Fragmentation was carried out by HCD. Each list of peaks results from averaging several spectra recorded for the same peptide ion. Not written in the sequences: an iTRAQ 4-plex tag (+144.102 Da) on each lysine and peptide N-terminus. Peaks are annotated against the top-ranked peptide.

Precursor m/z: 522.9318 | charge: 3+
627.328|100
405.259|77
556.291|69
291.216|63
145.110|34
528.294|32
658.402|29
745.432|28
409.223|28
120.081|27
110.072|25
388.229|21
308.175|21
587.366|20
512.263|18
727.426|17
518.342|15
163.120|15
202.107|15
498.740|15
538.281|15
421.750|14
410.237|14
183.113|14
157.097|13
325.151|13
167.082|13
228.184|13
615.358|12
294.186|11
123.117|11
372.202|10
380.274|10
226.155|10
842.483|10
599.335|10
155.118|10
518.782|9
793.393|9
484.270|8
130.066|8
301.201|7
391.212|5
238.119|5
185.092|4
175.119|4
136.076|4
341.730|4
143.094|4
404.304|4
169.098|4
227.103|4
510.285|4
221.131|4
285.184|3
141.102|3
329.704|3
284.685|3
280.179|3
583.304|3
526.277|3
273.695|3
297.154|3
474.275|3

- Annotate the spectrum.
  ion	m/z
y1 +K	291.22
y2 +N	405.26
y3 +L	518.34
b1 +Y	308.18
b2 +T	409.22
b3 +F	556.29
b4 +A	627.33
y2-NH3	388.23
y4-H3PO4	587.37
y4-H3PO4++	294.19
y5-H3PO4	658.40
y5-H3PO4++	329.70
y6-H3PO4	745.43
y7-H3PO4	842.48
y7-H3PO4++	421.75
b2-H2O	391.21
b3-H2O	538.28
a1	280.18
a3	528.29
a4	599.34
int AP-CO	141.10
int PS-CO	157.10
int PS-H2O	167.08
int AP	169.10
int PS	185.09
Imm-F	120.08
Imm-Y	136.08
whole tag	145.11

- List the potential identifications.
  YTFAPSAS[Phospho]LNK (confidence 98%)

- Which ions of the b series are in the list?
  b1, b2, b3 and b4.

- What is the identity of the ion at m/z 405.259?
  The ion y2 accounts for m/z 405.259: the last 2 residues (NK), charge 1+.